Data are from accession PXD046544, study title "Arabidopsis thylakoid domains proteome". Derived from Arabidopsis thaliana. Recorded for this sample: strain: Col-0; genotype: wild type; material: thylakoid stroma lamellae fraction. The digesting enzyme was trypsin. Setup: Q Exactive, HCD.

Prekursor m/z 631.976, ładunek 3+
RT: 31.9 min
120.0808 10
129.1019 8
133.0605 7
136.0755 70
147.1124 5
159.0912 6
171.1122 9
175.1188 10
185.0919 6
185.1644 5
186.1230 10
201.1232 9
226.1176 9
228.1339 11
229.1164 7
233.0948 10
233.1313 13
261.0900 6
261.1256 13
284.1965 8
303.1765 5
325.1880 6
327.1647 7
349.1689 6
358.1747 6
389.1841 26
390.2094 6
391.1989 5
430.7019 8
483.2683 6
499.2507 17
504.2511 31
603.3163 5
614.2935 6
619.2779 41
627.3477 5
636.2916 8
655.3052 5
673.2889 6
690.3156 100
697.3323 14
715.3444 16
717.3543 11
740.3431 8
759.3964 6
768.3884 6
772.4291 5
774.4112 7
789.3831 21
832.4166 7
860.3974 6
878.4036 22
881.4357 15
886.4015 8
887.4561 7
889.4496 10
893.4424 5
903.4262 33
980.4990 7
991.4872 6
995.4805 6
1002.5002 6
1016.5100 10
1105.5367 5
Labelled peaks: imm. Y (136.0755); int(VA) (171.1122); y1 (175.1188); int(QP) (226.1176); int(LN) (228.1339); a2 (233.1313); b2 (261.1256); y3 (303.1765); b3-CH4SO (325.1880); int(PQT) (327.1647); b3 (389.1841); y4 (390.2094); int(YLN) (391.1989); y5 (504.2511); int(PQTYL) (603.3163); b5 (614.2935); y6 (619.2779); y7-NH3 (673.2889); y7 (690.3156); b6-H2O (697.3323); b6 (715.3444); int(PQTYLN) (717.3543); y8 (789.3831); b7-H2O (860.3974); b7 (878.4036); y9-NH3 (886.4015); y9 (903.4262); b8 (991.4872); y10 (1016.5100); b9 (1105.5367)
First choice: M(+15.99)IQPQTYLNVADNSGAR
Match probability: 99%
Formula: C79H128N24O28S
Theoretical neutral mass: 1892.9051 Da
Matched intensity: 68%
Bonds covered: 13 of 16
Protein match: Large ribosomal subunit protein uL14c (rpl14, P56792)
Residues: 1-17
Species: Arabidopsis thaliana
Observed mass: 1892.906 Da
Order not fixed by the main ion series: M1-I2, P4-Q5, G15-A16